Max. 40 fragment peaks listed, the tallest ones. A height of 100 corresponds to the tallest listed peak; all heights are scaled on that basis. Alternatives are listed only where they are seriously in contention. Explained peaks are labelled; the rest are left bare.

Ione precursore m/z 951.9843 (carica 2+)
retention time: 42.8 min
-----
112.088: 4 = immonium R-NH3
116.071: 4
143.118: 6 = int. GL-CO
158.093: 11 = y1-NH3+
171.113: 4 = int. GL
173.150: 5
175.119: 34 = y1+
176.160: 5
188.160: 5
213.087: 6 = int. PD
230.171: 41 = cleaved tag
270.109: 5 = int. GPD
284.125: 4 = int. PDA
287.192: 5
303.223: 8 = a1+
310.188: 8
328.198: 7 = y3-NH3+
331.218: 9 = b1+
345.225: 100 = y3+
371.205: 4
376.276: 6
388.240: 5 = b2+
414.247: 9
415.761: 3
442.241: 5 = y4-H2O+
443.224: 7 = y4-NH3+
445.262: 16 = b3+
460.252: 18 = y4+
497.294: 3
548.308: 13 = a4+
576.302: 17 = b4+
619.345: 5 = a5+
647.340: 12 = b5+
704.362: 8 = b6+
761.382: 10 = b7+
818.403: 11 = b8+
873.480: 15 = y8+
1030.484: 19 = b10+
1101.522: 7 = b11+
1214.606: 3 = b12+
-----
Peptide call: (tmt)-TGGMAGGGPDALQTDGLR
Match probability: 99%
Alternative assignments: -
Modifications: a TMT 6/10/11-plex tag on the N-terminus
Theoretical neutral mass: 1901.9468 Da
Precursor error: +3.8 ppm
Intensity explained: 88%
From protein: Synaptopodin-2 (Synpo2, Q91YE8)
Protein's organism: Mus musculus
Measured neutral mass: 1901.954 Da

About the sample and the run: Sample: Mus musculus. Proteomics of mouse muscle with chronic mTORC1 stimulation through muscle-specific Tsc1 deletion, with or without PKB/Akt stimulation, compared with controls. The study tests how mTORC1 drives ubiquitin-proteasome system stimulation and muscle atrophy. The sample: material: skeletal muscle. The protein sample was treated with trypsin for digestion. The instrument was Q Exactive HF.